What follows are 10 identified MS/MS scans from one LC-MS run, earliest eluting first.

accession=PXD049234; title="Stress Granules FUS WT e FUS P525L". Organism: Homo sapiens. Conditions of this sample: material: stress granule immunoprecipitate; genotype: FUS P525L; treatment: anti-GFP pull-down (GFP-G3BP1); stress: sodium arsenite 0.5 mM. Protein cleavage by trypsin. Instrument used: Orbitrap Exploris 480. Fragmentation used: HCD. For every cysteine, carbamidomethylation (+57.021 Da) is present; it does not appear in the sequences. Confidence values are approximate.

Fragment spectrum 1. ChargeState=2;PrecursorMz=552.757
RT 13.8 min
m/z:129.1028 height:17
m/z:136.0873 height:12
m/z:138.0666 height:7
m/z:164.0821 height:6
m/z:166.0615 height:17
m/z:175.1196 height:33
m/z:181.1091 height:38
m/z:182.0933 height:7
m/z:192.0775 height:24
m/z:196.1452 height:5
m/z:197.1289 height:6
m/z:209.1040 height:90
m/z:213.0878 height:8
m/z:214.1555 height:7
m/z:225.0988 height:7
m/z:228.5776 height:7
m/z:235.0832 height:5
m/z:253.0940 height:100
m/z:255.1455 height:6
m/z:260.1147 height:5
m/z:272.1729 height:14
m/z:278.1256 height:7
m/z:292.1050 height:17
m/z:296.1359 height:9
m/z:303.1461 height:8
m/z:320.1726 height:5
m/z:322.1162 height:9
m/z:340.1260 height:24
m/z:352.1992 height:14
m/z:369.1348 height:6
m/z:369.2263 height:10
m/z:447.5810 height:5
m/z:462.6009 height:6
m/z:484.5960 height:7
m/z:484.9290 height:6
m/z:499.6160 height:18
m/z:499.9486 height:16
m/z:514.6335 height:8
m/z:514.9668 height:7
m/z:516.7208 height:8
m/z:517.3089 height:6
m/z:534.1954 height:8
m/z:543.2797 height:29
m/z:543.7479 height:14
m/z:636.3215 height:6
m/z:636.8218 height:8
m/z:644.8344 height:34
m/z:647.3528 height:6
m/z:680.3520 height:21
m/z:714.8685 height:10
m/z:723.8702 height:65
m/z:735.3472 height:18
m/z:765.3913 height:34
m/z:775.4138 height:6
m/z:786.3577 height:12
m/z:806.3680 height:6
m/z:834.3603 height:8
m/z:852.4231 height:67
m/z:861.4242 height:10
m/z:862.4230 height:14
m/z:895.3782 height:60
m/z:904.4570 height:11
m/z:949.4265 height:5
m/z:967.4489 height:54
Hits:
#1 HDSPDPSPPR - confident, 99%
Protein's organism: Homo sapiens; Stretches of unproven order: P4-S7
Assigned peaks:
175.1196 → y1
272.1729 → y2
369.2263 → y3
765.3913 → y7
852.4231 → y8
967.4489 → y9
253.0940 → b2
340.1260 → b3
255.1455 → y2-NH3
352.1992 → y3-NH3
235.0832 → b2-H2O
322.1162 → b3-H2O
534.1954 → b5-H2O
225.0988 → a2
543.7479 → precursor-H2O^2

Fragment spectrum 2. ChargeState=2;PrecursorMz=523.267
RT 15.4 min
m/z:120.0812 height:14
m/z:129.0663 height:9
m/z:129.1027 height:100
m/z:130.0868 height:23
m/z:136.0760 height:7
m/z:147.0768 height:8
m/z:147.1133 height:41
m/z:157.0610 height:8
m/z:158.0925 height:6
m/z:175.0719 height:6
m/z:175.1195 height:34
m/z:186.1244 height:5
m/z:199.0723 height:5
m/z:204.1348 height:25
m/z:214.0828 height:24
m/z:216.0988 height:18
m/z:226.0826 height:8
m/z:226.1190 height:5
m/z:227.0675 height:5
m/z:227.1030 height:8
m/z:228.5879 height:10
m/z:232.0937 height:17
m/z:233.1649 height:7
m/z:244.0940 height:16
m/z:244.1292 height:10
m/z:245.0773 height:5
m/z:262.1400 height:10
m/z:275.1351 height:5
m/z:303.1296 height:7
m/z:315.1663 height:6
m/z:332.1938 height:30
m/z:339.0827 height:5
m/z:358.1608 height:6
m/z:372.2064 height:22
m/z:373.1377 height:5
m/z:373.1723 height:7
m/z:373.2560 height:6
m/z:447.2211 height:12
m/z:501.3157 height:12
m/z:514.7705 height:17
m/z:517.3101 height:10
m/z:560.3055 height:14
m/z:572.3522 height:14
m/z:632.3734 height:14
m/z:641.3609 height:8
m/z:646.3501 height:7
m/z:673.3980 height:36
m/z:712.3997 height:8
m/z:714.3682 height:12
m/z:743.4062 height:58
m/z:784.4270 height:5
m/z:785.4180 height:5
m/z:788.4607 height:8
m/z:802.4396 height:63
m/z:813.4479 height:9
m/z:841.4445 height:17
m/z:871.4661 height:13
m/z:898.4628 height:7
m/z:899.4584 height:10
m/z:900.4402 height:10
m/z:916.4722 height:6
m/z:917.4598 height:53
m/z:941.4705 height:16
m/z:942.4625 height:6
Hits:
#1 NEETAQVVR - confident, 99%
Protein's organism: Homo sapiens; Stretches of unproven order: N1-E2
Assigned peaks:
175.1195 → y1
373.2560 → y3
501.3157 → y4
572.3522 → y5
673.3980 → y6
802.4396 → y7
244.0940 → b2
373.1377 → b3
158.0925 → y1-NH3
784.4270 → y7-H2O
785.4180 → y7-NH3
226.0826 → b2-H2O
227.0675 → b2-NH3
216.0988 → a2

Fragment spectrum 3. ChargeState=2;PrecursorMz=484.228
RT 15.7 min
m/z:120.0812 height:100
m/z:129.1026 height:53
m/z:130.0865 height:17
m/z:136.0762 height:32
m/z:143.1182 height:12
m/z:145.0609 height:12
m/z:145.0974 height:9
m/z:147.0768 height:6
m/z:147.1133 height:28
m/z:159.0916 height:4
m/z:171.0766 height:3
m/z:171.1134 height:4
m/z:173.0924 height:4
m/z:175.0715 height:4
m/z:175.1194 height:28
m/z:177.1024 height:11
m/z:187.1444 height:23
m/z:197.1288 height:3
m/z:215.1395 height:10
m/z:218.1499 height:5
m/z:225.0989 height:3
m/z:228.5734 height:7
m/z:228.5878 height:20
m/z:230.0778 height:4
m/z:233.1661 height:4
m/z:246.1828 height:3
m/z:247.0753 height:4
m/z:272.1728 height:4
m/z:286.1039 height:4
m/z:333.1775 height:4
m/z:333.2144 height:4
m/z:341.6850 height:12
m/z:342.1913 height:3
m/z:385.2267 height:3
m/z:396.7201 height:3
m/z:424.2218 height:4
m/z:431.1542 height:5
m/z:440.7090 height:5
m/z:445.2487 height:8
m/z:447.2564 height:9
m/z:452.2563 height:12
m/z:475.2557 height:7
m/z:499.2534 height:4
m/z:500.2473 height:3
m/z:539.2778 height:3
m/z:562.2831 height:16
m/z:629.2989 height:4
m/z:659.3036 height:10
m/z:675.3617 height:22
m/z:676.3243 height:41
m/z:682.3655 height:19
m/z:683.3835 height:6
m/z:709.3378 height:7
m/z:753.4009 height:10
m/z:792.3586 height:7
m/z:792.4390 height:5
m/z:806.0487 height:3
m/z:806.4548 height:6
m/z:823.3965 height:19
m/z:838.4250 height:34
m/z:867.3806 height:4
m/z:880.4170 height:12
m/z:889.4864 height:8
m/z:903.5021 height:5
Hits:
#1 SGFNDNSVK - confident, 99%
Protein's organism: Homo sapiens; Stretches of unproven order: none
Assigned peaks:
147.1133 → y1
246.1828 → y2
333.2144 → y3
447.2564 → y4
562.2831 → y5
676.3243 → y6
823.3965 → y7
880.4170 → y8
440.7090 → y8^2
145.0609 → b2
129.1026 → y1-H2O
130.0865 → y1-NH3
659.3036 → y6-NH3
431.1542 → internal NDNS
120.0812 → immonium F

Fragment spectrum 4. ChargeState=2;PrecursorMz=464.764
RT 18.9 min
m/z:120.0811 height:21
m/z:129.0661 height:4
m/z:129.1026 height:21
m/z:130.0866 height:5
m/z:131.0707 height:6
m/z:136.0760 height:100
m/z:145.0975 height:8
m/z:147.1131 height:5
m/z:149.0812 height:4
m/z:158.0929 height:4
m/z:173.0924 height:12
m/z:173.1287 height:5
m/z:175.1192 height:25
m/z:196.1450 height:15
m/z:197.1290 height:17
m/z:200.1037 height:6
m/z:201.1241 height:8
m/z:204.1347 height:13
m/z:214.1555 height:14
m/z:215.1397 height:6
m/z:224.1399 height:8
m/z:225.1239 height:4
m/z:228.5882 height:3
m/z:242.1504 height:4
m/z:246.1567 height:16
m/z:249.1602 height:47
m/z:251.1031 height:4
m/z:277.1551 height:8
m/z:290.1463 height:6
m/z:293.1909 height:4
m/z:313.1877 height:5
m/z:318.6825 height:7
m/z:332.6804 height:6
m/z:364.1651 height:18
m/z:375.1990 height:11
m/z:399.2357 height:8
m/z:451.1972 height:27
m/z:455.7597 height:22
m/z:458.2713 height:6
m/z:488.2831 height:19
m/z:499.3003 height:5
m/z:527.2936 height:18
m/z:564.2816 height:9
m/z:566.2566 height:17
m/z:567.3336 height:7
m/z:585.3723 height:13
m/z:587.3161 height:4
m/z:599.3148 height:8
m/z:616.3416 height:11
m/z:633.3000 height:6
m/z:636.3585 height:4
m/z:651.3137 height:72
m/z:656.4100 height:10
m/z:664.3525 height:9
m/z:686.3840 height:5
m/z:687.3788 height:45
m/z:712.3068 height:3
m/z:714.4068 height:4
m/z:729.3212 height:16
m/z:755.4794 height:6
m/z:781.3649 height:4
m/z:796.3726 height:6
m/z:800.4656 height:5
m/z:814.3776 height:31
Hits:
#1 QLAQLEAR - confident, 99%
Protein's organism: Homo sapiens; Stretches of unproven order: none
Assigned peaks:
175.1192 → y1
246.1567 → y2
375.1990 → y3
488.2831 → y4
616.3416 → y5
687.3788 → y6
800.4656 → y7
242.1504 → b2
313.1877 → b3
158.0929 → y1-NH3
599.3148 → y5-NH3
224.1399 → b2-H2O
225.1239 → b2-NH3
214.1555 → a2
455.7597 → precursor-H2O^2
Likely also present: RIEQHYFEDR, 3+, precursor 464.89. Ions: y2 290.1463, b3 399.2357, b4 527.2936, y4 566.2566, b5 664.3525, y5 729.3212

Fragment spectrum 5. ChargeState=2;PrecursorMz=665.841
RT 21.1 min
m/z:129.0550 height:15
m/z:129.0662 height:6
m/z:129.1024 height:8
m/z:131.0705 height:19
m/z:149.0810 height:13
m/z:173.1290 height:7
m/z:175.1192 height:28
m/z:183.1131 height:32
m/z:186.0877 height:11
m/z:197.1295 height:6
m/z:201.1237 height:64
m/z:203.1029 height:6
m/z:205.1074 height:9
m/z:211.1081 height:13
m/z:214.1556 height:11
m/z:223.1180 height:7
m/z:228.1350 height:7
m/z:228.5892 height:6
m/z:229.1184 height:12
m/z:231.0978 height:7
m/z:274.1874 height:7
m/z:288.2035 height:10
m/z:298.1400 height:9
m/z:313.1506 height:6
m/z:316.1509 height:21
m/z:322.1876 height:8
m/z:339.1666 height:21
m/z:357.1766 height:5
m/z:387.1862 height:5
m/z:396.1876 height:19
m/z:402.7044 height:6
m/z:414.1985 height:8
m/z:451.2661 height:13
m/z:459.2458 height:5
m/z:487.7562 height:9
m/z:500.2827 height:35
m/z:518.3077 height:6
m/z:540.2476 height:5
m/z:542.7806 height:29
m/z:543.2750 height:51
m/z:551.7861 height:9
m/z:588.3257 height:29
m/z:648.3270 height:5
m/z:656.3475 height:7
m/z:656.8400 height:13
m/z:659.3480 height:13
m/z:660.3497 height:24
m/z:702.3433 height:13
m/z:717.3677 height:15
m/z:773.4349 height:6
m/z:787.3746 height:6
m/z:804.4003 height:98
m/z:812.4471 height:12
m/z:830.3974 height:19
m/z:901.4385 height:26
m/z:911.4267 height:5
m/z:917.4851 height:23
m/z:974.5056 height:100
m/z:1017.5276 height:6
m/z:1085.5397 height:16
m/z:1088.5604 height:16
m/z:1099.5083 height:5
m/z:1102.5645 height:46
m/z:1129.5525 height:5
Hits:
#1 EVQGISEHYLR - confident, 99%
Protein's organism: Homo sapiens; Stretches of unproven order: E1-V2
Assigned peaks:
175.1192 → y1
288.2035 → y2
451.2661 → y3
588.3257 → y4
717.3677 → y5
804.4003 → y6
402.7044 → y6^2
917.4851 → y7
459.2458 → y7^2
974.5056 → y8
487.7562 → y8^2
1102.5645 → y9
551.7861 → y9^2
229.1184 → b2
357.1766 → b3
414.1985 → b4
787.3746 → y6-NH3
1085.5397 → y9-NH3
542.7806 → y9-H2O^2
543.2750 → y9-NH3^2
211.1081 → b2-H2O
339.1666 → b3-H2O
396.1876 → b4-H2O
201.1237 → a2
656.8400 → precursor-H2O^2
186.0877 → internal QG
228.1350 → internal VQ
387.1862 → internal GISE

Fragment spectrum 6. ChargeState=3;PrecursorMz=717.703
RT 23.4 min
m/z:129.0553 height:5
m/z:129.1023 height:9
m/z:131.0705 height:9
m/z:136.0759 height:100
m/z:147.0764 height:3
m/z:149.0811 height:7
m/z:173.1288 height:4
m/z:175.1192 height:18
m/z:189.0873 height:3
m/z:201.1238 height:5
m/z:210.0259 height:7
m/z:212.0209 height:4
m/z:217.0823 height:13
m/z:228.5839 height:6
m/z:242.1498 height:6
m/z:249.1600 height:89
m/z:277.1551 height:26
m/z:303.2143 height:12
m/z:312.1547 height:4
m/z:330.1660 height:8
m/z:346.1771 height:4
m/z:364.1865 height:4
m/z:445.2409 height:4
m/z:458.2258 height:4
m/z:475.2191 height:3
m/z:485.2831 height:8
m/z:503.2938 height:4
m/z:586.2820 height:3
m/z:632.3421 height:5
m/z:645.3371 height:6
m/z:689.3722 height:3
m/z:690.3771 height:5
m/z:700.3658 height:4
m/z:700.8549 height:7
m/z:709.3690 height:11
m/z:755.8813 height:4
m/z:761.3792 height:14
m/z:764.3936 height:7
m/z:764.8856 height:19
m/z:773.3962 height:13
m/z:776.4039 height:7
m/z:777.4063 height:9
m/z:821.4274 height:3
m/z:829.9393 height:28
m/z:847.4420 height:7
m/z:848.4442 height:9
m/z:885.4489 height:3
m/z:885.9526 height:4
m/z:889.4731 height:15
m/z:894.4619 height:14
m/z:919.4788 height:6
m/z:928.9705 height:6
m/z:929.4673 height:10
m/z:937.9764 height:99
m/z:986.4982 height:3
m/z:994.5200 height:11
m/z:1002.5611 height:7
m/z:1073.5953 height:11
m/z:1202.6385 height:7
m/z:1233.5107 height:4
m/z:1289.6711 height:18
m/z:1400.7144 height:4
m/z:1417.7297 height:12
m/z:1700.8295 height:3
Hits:
#1 YLSELQQSEALKEEAEKR - confident, 99%
Protein's organism: Homo sapiens; Stretches of unproven order: A15-E16
Assigned peaks:
175.1192 → y1
303.2143 → y2
503.2938 → y4
632.3421 → y5
761.3792 → y6
889.4731 → y7
445.2409 → y7^2
1002.5611 → y8
1073.5953 → y9
1202.6385 → y10
1289.6711 → y11
645.3371 → y11^2
1417.7297 → y12
709.3690 → y12^2
773.3962 → y13^2
829.9393 → y14^2
894.4619 → y15^2
937.9764 → y16^2
994.5200 → y17^2
277.1551 → b2
364.1865 → b3
485.2831 → y4-H2O
1400.7144 → y12-NH3
700.3658 → y12-H2O^2
700.8549 → y12-NH3^2
764.3936 → y13-H2O^2
764.8856 → y13-NH3^2
821.4274 → y14-NH3^2
885.4489 → y15-H2O^2
885.9526 → y15-NH3^2
928.9705 → y16-H2O^2
929.4673 → y16-NH3^2
346.1771 → b3-H2O
475.2191 → b4-H2O
249.1600 → a2
173.1288 → internal LS-CO
189.0873 → internal SE-CO
201.1238 → internal LS
217.0823 → internal SE
242.1498 → internal LQ
312.1547 → internal LSE-H2O
330.1660 → internal LSE
458.2258 → internal SELQ
136.0759 → immonium Y

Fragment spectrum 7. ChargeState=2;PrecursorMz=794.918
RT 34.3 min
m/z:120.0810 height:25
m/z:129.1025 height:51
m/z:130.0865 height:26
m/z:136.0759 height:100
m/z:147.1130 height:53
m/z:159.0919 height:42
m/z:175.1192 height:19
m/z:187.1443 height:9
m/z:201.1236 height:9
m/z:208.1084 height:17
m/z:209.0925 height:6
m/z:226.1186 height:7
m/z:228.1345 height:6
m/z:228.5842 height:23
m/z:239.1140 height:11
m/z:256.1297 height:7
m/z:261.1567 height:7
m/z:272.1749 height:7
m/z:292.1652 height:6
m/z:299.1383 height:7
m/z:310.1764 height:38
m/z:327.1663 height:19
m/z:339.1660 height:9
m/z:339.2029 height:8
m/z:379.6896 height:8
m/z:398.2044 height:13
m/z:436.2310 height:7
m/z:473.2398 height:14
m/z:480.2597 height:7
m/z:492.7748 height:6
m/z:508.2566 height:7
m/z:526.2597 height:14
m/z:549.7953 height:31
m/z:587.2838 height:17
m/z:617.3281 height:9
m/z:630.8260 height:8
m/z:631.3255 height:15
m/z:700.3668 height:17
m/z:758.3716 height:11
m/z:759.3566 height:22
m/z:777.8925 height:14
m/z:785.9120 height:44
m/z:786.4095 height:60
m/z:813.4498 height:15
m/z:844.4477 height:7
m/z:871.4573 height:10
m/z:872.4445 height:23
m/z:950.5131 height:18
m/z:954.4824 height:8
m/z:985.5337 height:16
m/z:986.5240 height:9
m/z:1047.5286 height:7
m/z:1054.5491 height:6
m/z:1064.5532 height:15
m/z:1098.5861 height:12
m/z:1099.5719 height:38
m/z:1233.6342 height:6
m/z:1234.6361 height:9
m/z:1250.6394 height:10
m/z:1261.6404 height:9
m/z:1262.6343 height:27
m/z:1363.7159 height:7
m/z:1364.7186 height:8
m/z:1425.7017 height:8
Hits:
#1 QPLWNHLLNYYK - confident, 99%
Protein's organism: Homo sapiens; Stretches of unproven order: Q1-P2
Assigned peaks:
147.1130 → y1
310.1764 → y2
473.2398 → y3
587.2838 → y4
700.3668 → y5
813.4498 → y6
950.5131 → y7
1064.5532 → y8
1250.6394 → y9
1363.7159 → y10
226.1186 → b2
339.2029 → b3
129.1025 → y1-H2O
130.0865 → y1-NH3
292.1652 → y2-H2O
1047.5286 → y8-NH3
208.1084 → b2-H2O
209.0925 → b2-NH3
508.2566 → b4-NH3
758.3716 → b6-H2O
759.3566 → b6-NH3
379.6896 → b6-H2O^2
871.4573 → b7-H2O
872.4445 → b7-NH3
436.2310 → b7-H2O^2
985.5337 → b8-NH3
492.7748 → b8-H2O^2
1098.5861 → b9-H2O
1099.5719 → b9-NH3
549.7953 → b9-H2O^2
1261.6404 → b10-H2O
1262.6343 → b10-NH3
631.3255 → b10-H2O^2
1425.7017 → b11-NH3
785.9120 → precursor-H2O^2
786.4095 → precursor-NH3^2
228.1345 → internal LN
136.0759 → immonium Y
159.0919 → immonium W
1364.7186 → y10 13C

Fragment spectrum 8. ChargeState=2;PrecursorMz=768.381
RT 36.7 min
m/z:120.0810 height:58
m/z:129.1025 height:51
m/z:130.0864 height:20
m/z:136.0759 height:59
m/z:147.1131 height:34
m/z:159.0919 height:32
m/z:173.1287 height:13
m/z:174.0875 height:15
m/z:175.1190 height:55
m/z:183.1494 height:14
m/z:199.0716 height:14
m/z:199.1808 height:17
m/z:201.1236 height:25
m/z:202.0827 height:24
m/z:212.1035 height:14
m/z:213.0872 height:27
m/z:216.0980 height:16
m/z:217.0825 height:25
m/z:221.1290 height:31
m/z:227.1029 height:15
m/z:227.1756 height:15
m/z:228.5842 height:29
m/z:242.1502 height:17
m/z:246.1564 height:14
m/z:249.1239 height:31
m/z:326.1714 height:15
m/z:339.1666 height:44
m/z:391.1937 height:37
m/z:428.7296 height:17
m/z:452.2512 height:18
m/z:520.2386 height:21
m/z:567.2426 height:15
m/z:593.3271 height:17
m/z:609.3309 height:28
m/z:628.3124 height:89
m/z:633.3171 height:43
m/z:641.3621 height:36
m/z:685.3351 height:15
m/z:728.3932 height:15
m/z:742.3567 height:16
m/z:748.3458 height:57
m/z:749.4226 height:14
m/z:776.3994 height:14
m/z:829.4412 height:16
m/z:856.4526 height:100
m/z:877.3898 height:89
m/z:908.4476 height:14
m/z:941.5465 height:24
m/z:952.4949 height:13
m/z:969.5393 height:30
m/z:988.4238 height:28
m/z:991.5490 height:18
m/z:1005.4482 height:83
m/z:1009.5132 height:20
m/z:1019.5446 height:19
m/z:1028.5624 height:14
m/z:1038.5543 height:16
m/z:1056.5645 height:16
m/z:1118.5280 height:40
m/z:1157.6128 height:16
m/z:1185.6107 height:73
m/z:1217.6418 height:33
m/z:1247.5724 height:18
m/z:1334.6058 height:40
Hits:
#1 NSPDLGPIGGPPNGML - fairly confident, 90%
Protein's organism: Homo sapiens; Stretches of unproven order: N1-S2, P3-L5, P7-I8, P11-L16
Assigned peaks:
628.3124 → y6
685.3351 → y7
742.3567 → y8
952.4949 → y10
1009.5132 → y11
202.0827 → b2
908.4476 → b10
567.2426 → b6-NH3
776.3994 → b8-H2O
174.0875 → a2

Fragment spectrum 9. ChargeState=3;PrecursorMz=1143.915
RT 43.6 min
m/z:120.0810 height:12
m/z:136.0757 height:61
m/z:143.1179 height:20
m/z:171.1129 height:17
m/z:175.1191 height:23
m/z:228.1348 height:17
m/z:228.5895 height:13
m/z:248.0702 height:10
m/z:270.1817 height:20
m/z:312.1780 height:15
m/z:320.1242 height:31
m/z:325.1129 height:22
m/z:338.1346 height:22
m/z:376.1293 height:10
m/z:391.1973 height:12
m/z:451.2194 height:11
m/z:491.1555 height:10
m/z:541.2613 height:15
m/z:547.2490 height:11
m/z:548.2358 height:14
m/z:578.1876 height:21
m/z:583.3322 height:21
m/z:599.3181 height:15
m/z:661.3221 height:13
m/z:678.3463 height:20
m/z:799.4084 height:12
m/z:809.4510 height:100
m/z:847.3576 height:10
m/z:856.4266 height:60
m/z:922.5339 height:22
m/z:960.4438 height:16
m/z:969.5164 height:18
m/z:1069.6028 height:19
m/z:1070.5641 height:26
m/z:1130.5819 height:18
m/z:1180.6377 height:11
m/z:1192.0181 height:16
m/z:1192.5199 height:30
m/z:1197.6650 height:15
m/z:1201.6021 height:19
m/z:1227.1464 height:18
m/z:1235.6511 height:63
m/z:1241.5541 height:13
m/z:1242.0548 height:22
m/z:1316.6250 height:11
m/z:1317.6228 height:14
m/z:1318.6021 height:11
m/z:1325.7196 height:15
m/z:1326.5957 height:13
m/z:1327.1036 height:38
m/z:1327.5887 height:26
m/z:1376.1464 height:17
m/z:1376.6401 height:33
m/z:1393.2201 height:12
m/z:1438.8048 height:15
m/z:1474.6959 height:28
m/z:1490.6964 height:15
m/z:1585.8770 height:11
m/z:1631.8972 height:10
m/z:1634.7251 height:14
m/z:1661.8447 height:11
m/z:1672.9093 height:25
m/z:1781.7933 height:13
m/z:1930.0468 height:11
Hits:
#1 GLVSCQSDIPISQDGSLSFLQQFLPLHDSLK - confident, 99%
Protein's organism: Homo sapiens; Stretches of unproven order: G1-L2, S4-Q6, S7-D8, P10-I11, S12-D14, G15-L17, P25-L26, H27-K31
Assigned peaks:
599.3181 → y5
809.4510 → y7
922.5339 → y8
1069.6028 → y9
1197.6650 → y10
1325.7196 → y11
1438.8048 → y12
1585.8770 → y13
1672.9093 → y14
1930.0468 → y17
1130.5819 → y20^2
1235.6511 → y22^2
1393.2201 → y25^2
171.1129 → b2
270.1817 → b3
847.3576 → b8
960.4438 → b9
1180.6377 → y10-NH3
1227.1464 → y22-NH3^2
143.1179 → a2
376.1293 → internal SCQ
491.1555 → internal CQSD
541.2613 → internal PISQD
120.0810 → immonium F
Likely also present: SSYLNIVGLVGSIDNDFCGTDMTIGTDSALHR, 3+, precursor 1143.54. Ions: y1 175.1191, y2 312.1780, b3 338.1346, b4 451.2194, y5 583.3322, b6 678.3463, y7 799.4084, y8 856.4266, y9 969.5164, y10 1070.5641, y11 1201.6021, y12 1316.6250, y14 1474.6959, y15 1634.7251, y16 1781.7933

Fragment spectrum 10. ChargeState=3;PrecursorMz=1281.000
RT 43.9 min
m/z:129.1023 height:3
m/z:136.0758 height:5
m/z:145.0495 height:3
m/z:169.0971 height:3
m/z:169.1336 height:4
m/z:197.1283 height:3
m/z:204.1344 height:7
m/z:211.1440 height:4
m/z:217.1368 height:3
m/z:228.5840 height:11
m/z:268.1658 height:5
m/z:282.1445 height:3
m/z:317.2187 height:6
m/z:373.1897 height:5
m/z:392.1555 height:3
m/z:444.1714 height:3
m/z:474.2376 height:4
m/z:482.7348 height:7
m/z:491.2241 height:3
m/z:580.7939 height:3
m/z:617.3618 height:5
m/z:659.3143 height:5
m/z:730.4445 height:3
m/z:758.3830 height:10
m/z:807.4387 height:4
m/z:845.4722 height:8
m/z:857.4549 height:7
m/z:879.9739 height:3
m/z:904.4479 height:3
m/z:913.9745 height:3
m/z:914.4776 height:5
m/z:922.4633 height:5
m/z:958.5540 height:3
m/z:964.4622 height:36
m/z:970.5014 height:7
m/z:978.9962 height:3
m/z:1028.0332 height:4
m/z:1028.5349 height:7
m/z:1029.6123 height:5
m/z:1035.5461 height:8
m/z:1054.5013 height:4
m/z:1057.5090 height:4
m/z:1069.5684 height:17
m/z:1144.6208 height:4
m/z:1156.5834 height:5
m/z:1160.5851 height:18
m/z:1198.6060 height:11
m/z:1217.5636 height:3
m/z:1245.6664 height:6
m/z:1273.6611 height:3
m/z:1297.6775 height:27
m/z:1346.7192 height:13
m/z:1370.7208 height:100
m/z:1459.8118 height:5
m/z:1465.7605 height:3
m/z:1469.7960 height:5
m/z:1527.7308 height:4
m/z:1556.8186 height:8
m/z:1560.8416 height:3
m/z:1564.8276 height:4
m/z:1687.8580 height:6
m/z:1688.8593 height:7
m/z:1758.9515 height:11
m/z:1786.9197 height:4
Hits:
#1 IDPHTGTSILYVPAVYGGNVVMSVPLPVPWTGYQGR - fairly confident, 90%
Protein's organism: Homo sapiens; Stretches of unproven order: I1-I9, P13-A14, Y16-V20, P27-V28, P29-R36
Assigned peaks:
964.4622 → y8
482.7348 → y8^2
1160.5851 → y10
580.7939 → y10^2
1273.6611 → y11
1370.7208 → y12
1469.7960 → y13
1556.8186 → y14
1687.8580 → y15
1786.9197 → y16
922.4633 → b9
1035.5461 → b10
1198.6060 → b11
1297.6775 → b12
1465.7605 → b14
1564.8276 → b15
1028.0332 → b20^2
904.4479 → b9-H2O
169.0971 → internal PA
169.1336 → internal VP-CO
197.1283 → internal VP
211.1440 → internal PL
268.1658 → internal VPA
392.1555 → internal YGGN
136.0758 → immonium Y
1028.5349 → b20^2 13C
1688.8593 → y15 13C